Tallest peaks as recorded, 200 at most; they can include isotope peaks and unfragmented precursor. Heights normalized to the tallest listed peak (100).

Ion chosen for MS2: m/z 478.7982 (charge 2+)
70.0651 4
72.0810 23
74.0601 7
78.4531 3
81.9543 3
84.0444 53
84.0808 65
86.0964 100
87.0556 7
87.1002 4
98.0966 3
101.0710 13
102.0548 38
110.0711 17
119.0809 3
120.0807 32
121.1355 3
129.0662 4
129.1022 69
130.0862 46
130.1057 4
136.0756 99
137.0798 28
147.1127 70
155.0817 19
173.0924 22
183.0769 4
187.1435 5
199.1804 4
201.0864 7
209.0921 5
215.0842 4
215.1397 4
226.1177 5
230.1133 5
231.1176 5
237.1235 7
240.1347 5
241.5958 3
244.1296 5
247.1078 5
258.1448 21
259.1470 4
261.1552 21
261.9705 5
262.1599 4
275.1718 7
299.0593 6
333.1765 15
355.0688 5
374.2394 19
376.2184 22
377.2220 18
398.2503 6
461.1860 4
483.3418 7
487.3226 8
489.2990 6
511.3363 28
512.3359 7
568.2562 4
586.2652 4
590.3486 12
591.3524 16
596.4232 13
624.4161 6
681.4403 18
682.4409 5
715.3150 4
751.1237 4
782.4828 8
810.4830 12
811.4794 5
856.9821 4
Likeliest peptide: (+57.02)-RAIIIGEK 0.25
Fragment assignments: immonium E-H2O (84.0444), immonium K-NH3 (84.0808), immonium L/I (86.0964), immonium L/I M+1 (87.1002), immonium E (102.0548), y1-H2O+ (129.1022), y1-NH3+ (130.0862), y1-H2O+ M+1 (130.1057), y1+ (147.1127), y2-H2O+ (258.1448), y2-H2O+ M+1 (259.1470), y3+ (333.1765), b3+ (398.2503), a4+ (483.3418), b4+ (511.3363), b4+ M+1 (512.3359), a5+ (596.4232), b5+ (624.4161), b6+ (681.4403), b6+ M+1 (682.4409), a7+ (782.4828), b7+ (810.4830), b7+ M+1 (811.4794)

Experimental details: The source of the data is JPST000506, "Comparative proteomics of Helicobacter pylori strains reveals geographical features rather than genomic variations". Sample details: organism: Helicobacter pylori. Proteolytic enzyme: trypsin.